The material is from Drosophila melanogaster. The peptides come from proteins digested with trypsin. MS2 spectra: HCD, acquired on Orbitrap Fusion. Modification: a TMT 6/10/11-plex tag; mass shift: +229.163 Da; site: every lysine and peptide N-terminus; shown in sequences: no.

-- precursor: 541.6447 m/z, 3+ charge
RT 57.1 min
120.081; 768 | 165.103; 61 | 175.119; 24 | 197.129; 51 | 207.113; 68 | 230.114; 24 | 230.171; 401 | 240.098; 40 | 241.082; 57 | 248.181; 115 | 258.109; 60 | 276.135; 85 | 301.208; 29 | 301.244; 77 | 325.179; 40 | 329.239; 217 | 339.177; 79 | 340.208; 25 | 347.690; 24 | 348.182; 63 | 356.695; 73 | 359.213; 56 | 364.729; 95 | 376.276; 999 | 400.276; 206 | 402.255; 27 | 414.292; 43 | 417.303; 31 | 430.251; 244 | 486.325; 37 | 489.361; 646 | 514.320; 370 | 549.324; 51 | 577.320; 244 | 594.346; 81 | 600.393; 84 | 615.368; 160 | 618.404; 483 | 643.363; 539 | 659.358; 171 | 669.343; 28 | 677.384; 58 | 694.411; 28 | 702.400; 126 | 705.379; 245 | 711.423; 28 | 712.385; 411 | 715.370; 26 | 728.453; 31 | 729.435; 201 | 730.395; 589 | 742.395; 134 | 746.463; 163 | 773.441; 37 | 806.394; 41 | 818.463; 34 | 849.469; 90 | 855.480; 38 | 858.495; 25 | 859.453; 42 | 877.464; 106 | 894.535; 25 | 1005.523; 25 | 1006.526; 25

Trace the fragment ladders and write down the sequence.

The precursor sits at m/z 541.6447 with charge 3+, so the neutral mass is 1621.912 Da.

y series, read from the C-terminus, beginning at water plus a proton (19.018):
y1 376.276: +357.258 = K(+229.16)
y2 489.361: +113.085 = L/I
y3 618.404: +129.043 = E
y4 746.463: +128.059 = Q
From the end of the y ladder to the whole peptide (MH+): 876.46 = an open gap

b ladder, read from the N-terminal end, beginning with a proton (1.007):
b1 329.239: +328.232 = V with the terminal +229.16
b2 400.276: +71.037 = A
b3 514.320: +114.044 = N
b4 643.363: +129.043 = E
b5 730.395: +87.032 = S
b6 877.464: +147.069 = F
b7 1005.523: +128.059 = Q
How far from the last b ion to MH+ minus water? 599.39 = an open gap

With a calculated mass of 1621.908 Da, VANESFQELK is the matched peptide. The mass differences alone cannot distinguish L from I.

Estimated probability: 0.99
Peak assignments: 120.081 [immonium F]; 230.114 [int QE-CO]; 230.171 [intact tag]; 240.098 [int QE-H2O]; 258.109 [int QE]; 276.135 [int FQ]; 301.244 [a(1)]; 329.239 [b(1)]; 364.729 [y(4)-H2O++]; 376.276 [y(1)]; 400.276 [b(2)]; 486.325 [a(3)]; 489.361 [y(2)]; 514.320 [b(3)]; 600.393 [y(3)-H2O]; 615.368 [a(4)]; 618.404 [y(3)]; 643.363 [b(4)]; 702.400 [a(5)]; 712.385 [b(5)-H2O]; 728.453 [y(4)-H2O]; 729.435 [y(4)-NH3]; 730.395 [b(5)]; 746.463 [y(4)]; 849.469 [a(6)]; 859.453 [b(6)-H2O]; 877.464 [b(6)]; 1005.523 [b(7)]; 1006.526 [b(7) M+1]